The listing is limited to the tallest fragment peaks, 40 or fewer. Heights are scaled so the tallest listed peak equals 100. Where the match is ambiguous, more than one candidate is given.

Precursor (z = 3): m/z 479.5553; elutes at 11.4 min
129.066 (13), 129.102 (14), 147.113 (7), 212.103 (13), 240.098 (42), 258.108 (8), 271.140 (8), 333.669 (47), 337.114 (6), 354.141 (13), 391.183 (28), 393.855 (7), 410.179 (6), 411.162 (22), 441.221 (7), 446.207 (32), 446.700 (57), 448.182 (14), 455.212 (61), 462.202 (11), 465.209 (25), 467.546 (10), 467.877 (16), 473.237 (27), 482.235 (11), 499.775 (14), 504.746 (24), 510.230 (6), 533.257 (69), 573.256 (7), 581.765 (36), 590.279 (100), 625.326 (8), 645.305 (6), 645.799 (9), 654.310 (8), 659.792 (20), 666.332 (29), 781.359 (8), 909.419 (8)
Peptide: EQNGVQDPQHER
Reliability: 99%
Also possible: -
Elemental formula: C57H89N21O23 | Error: +0.0 ppm | Observed mass: 1435.644 Da | Order not fixed by the main ion series: P8-Q9, H10-R12
Fragment assignments:
441.221 y3
666.332 y5
333.669 y5++
781.359 y6
391.183 y6++
909.419 y7
455.212 y7++
504.746 y8++
533.257 y9++
590.279 y10++
393.855 y10+++
654.310 y11++
258.108 b2
446.207 y7-H2O++
446.700 y7-NH3++
581.765 y10-NH3++
645.305 y11-H2O++
645.799 y11-NH3++
240.098 b2-H2O
354.141 b3-H2O
411.162 b4-H2O
510.230 b5-H2O
271.140 internal NGV

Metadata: Recorded for this sample: run type: standard. Dissociation method: HCD. Source: synthetic peptides.